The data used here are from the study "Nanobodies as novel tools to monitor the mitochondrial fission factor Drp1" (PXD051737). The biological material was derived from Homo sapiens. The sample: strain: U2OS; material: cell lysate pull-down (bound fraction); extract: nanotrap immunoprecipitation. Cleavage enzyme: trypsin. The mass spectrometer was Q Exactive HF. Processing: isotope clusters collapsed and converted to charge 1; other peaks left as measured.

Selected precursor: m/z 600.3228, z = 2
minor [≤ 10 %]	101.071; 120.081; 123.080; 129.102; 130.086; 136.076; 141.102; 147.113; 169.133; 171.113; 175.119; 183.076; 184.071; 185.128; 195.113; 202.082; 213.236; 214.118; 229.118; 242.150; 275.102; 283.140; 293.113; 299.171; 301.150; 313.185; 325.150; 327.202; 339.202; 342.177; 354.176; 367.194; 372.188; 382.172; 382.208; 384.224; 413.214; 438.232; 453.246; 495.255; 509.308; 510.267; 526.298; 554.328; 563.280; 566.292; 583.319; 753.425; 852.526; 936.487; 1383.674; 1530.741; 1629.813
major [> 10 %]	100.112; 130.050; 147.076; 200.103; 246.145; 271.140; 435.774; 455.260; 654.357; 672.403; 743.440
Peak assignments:
mz,ion
147.076,y(1) +Q
246.145,y(2) +V
200.103,b(2) +AQ
271.140,b(3) +A
342.177,b(4) +A
455.260,b(5) +L
583.319,b(6) +Q
654.357,b(7) +A
753.425,b(8) +V
130.050,y(1)-NH3
229.118,y(2)-NH3
183.076,b(2)-NH3
325.150,b(4)-NH3
438.232,b(5)-NH3
566.292,b(6)-NH3
936.487,b(10)-H2O
171.113,int AV
184.071,int NS-H2O
185.128,int AL
202.082,int NS
214.118,int VN
242.150,int LQ
283.140,int VNS-H2O
299.171,int QAV
301.150,int VNS
313.185,int ALQ
372.188,int AVNS
384.224,int QAAL
413.214,int QAVN
101.071,Imm-Q
Suggested sequence: AQAALQAVNSVQ
Conf.: very high
Close rivals: none close
Bonds covered: 9 of 11; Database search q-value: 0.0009; Source protein: Polypyrimidine tract-binding protein 1 (PTBP1, P26599); Location: 147-158; Termini: one end was not made by the enzyme